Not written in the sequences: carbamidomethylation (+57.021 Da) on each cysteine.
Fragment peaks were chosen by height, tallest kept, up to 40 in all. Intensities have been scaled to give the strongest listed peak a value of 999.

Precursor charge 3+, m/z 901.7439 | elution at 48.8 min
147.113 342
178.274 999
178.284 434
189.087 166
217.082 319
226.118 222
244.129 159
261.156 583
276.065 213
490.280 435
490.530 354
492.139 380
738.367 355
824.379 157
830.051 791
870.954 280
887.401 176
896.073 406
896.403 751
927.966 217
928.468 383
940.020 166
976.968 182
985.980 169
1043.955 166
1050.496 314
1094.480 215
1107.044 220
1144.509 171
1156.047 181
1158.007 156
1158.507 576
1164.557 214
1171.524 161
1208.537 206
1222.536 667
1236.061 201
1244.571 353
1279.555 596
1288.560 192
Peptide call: TDCDIEDDRLAAMFREFTQQNK (probable, 90%)
Modified residues: only the fixed ones
Chemical formula: C112H175N33O41S2
Share of listed intensity explained: 31%
Bond coverage: 6 of 21
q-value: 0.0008
Source protein: Acetyl-CoA carboxylase 1 (ACACA, Q13085)
Location: 1295-1316
Organism: Homo sapiens
Observed mass: 2702.210 Da
Order not fixed by the main ion series: T1-D2, C3-D4, I5-D7, D8-Q19
Matched peaks:
147.113 342 y1
178.274 999 ?
178.284 434 ?
189.087 166 a2
217.082 319 b2
226.118 222 ?
244.129 159 y2-NH3
261.156 583 y2
276.065 213 ?
490.280 435 ?
490.530 354 ?
492.139 380 b4
738.367 355 ?
824.379 157 ?
830.051 791 ?
870.954 280 ?
887.401 176 ?
896.073 406 prec-NH3(3+)
896.403 751 prec-NH3(3+) isotope
927.966 217 y15(2+)
928.468 383 y15(2+) isotope
940.020 166 ?
976.968 182 y16-NH3(2+)
985.980 169 ?
1043.955 166 ?
1050.496 314 ?
1094.480 215 ?
1107.044 220 ?
1144.509 171 ?
1156.047 181 ?
1158.007 156 b19(2+)
1158.507 576 ?
1164.557 214 ?
1171.524 161 ?
1208.537 206 ?
1222.536 667 ?
1236.061 201 ?
1244.571 353 ?
1279.555 596 ?
1288.560 192 ?

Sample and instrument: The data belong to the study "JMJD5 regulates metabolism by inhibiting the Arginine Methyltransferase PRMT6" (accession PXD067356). The study's record names Homo sapiens and Mus musculus. The sample: genotype: JMJD5 wild type. Enzyme used for proteolysis: trypsin. Spectra were recorded on Orbitrap Fusion Lumos using HCD fragmentation.